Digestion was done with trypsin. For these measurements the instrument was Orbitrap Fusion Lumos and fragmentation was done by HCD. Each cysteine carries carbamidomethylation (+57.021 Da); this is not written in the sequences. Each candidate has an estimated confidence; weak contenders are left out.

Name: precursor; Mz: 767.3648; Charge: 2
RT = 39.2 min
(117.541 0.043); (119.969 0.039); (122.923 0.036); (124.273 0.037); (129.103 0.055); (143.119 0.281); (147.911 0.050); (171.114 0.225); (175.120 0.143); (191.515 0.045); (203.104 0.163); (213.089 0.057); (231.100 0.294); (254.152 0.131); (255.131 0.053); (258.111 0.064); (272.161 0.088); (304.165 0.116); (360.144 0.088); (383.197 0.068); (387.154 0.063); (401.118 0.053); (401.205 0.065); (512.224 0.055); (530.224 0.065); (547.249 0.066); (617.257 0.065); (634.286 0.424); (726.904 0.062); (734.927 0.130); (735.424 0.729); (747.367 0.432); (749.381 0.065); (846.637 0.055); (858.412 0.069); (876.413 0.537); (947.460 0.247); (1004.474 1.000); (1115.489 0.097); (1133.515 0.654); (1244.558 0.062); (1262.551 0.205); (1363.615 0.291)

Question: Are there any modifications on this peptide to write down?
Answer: Yes. Reportable: deamidation on Q5.

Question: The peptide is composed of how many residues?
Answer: Number of residues: 14.

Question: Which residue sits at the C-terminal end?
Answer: Arginine (R).

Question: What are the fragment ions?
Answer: 143.119 [a2]; 171.114 [b2]; 175.120 [y1]; 203.104 [int TE-CO]; 213.089 [int TE-H2O]; 231.100 [int TE]; 254.152 [b3-H2O]; 258.111 [int Q(deam)GA]; 272.161 [b3]; 304.165 [y2]; 360.144 [int TEQ(deam)]; 383.197 [b4-H2O]; 387.154 [int EQ(deam)GA]; 401.205 [b4]; 530.224 [y4-NH3]; 547.249 [y4]; 617.257 [y5-NH3]; 634.286 [y5]; 747.367 [y6]; 858.412 [y7-H2O]; 876.413 [y7]; 947.460 [y8]; 1004.474 [y9]; 1115.489 [y10-H2O]; 1133.515 [y10]; 1244.558 [y11-H2O]; 1262.551 [y11]; 1363.615 [y12]

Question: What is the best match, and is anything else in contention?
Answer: AVTEQ(deam)GAELSNEER
Confidence: secure, 99%